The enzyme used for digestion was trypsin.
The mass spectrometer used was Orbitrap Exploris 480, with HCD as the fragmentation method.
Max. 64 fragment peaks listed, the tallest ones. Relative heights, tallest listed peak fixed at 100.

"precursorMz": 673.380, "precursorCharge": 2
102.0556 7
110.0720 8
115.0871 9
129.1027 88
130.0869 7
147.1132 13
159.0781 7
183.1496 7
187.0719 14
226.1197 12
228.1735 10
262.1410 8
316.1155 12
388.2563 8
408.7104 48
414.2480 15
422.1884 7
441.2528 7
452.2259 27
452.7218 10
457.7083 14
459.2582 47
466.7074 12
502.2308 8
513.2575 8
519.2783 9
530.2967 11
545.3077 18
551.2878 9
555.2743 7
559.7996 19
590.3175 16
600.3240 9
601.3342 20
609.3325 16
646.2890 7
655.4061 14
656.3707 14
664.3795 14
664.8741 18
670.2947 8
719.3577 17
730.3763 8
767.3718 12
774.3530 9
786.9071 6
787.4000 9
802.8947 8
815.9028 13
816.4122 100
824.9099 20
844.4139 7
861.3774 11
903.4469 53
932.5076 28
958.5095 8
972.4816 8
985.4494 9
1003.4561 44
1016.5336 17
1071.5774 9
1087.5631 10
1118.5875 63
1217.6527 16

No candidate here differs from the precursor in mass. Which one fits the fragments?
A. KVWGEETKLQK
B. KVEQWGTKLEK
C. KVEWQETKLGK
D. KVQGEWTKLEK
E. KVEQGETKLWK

Final answer: A, KVWGEETKLQK.

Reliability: very strong
Fragment assignments: Imm-E (102.0556); y1-H2O (129.1027); y1-NH3 (130.0869); y1 (147.1132); b2 (228.1735); y3 (388.2563); b3 (414.2480); y9-NH3^2 (551.2878); y9^2 (559.7996); b5 (600.3240); y10^2 (609.3325); precursor-H2O^2 (664.3795); precursor-NH3^2 (664.8741); y8 (932.5076); b8 (958.5095); b9 (1071.5774); y9 (1118.5875); y10 (1217.6527)
Further peaks fit a co-eluting peptide: ADEMKAQSAALSPEAKEDK, charge 3, m/z 673.66; its peaks: b2 (187.0719); y2 (262.1410); b3 (316.1155); y4 (519.2783); y5 (590.3175); b6 (646.2890); y6 (719.3577); b7 (774.3530); y7 (816.4122); b8 (861.3774); y8 (903.4469); b10 (1003.4561); y9 (1016.5336); y10 (1087.5631)